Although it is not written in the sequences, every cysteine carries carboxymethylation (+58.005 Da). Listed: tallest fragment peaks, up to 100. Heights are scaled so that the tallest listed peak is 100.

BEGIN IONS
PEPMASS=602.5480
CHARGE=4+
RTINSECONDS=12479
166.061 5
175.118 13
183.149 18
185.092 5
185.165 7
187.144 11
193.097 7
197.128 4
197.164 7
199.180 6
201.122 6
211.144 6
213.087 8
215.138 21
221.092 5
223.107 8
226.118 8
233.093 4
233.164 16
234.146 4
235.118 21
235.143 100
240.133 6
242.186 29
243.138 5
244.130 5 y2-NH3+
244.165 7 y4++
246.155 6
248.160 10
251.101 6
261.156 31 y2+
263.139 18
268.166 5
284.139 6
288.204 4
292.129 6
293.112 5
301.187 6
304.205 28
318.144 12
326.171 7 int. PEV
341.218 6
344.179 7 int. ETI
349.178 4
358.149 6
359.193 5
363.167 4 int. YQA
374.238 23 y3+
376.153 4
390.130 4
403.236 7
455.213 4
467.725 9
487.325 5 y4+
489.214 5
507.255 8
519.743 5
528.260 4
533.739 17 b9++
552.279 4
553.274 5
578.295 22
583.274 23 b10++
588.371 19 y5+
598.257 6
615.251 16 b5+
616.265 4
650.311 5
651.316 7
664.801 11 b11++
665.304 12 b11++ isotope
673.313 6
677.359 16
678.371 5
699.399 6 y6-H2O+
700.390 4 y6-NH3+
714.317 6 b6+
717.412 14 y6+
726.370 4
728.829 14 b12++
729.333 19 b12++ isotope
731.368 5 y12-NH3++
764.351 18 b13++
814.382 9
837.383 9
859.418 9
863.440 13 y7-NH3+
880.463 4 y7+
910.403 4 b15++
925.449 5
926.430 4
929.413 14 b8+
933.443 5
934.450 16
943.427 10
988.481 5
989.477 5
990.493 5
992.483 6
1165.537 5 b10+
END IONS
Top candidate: CRAPEVSQHVYQAYETILKN
P(correct): 99%
Alternatives: n/a
Mods: only the fixed ones; Chemical formula: C105H163N29O34S; Matched intensity: 31%; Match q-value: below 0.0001; Neutral mass: 2406.163 Da; Residues whose order the peaks leave open: C1-E5, S7-Q8, K19-N20
Another precursor seems to contribute: YVYGPLPHTFDKEWVAMQTK, 4+, precursor 603.30. Ions: y2+ 248.160, b2+ 263.139, y4+ 507.255, y5+ 578.295, y6+ 677.359, y8+ 992.483

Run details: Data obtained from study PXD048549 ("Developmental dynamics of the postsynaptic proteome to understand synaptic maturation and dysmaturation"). Species in the dataset: Callithrix jacchus and Mus musculus. The sample: health: normal; time: adult; extract: postsynaptic density fraction. Enzyme: trypsin. Instrument: Q Exactive HF-X (fragmentation by HCD).